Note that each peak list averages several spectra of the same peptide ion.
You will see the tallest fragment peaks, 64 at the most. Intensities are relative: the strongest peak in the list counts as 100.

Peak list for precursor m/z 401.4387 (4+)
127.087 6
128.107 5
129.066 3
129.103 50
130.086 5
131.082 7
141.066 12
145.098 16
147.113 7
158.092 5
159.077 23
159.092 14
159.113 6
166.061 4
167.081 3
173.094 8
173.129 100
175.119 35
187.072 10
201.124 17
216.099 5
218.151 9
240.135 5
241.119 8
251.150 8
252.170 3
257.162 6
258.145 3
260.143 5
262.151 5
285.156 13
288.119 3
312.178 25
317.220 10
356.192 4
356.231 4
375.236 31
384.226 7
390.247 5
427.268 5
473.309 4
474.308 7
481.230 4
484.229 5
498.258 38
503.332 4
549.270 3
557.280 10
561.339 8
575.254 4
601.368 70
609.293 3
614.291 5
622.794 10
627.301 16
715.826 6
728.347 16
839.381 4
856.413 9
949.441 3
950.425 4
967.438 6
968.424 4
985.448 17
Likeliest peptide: ATGEMKEQTEWHR (confidence 99%)
Molecular formula: C67H103N21O23S
Monoisotopic mass: 1601.7256 Da
Matched intensity: 35%
Protein: Single-stranded DNA-binding protein (ssb, P0AGE0)
Protein positions: 45-57
Species: Escherichia coli
Matched peaks:
127.087 6 ?
128.107 5 ?
129.066 3 ?
129.103 50 ?
130.086 5 ?
131.082 7 ?
141.066 12 ?
145.098 16 a2
147.113 7 ?
158.092 5 y1-NH3
159.077 23 ?
159.092 14 immonium W
159.113 6 ?
166.061 4 ?
167.081 3 ?
173.094 8 b2
173.129 100 ?
175.119 35 y1
187.072 10 ?
201.124 17 ?
216.099 5 ?
218.151 9 ?
240.135 5 ?
241.119 8 y3-NH3++
251.150 8 ?
252.170 3 ?
257.162 6 ?
258.145 3 ?
260.143 5 ?
262.151 5 ?
285.156 13 ?
288.119 3 int TGE
312.178 25 y2
317.220 10 ?
356.192 4 ?
356.231 4 ?
375.236 31 ?
384.226 7 ?
390.247 5 ?
427.268 5 ?
473.309 4 ?
474.308 7 ?
481.230 4 y3-NH3
484.229 5 y7-H2O++
498.258 38 y3
503.332 4 ?
549.270 3 ?
557.280 10 y8++
561.339 8 ?
575.254 4 ?
601.368 70 ?
609.293 3 y4-H2O
614.291 5 y9-NH3++
622.794 10 y9++
627.301 16 y4
715.826 6 y11++
728.347 16 y5
839.381 4 y6-NH3
856.413 9 y6
949.441 3 ?
950.425 4 ?
967.438 6 y7-H2O
968.424 4 y7-NH3
985.448 17 y7

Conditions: Species of origin: Escherichia coli. Which fragmentation method? HCD.